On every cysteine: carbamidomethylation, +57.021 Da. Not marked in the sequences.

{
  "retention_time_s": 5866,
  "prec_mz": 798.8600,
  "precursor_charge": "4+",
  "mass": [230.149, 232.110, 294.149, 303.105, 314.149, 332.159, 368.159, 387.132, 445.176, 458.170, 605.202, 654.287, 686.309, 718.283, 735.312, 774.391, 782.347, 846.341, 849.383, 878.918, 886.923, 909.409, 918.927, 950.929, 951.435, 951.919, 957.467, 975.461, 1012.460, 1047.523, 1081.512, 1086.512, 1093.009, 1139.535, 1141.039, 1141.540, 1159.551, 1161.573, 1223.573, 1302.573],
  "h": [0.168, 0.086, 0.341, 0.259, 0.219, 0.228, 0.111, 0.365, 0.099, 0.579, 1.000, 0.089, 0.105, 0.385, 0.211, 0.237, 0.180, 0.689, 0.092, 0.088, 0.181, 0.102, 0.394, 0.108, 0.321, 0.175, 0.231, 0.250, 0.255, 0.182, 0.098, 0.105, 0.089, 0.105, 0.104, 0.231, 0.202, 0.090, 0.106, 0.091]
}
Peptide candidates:
1. CPEAM(ox)FQPSFLGMESAGIHETTYNSIMK	30%
2. CPEAM(ox)FQPSFLGMESAGLHETTYNSIMK	30%
The sequence fits with Ile and with Leu.
Precursor neutral mass: 3191.411 Da
Peak assignments (best match): PSF-H2O internal (314.149), PSF internal (332.159), b3 (387.132), PEAM(ox) internal (445.176), b4 (458.170), b5 (605.202), y8 (957.467), y9 (1086.512), y10 (1223.573)

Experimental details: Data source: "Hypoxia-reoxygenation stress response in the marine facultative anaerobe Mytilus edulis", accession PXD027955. Species: Mytilus edulis. Sample details: material: digestive gland mitochondria; extract: phosphoprotein enrichment; treatment: normoxic control. Proteolytic enzyme: trypsin. Run on Q Exactive.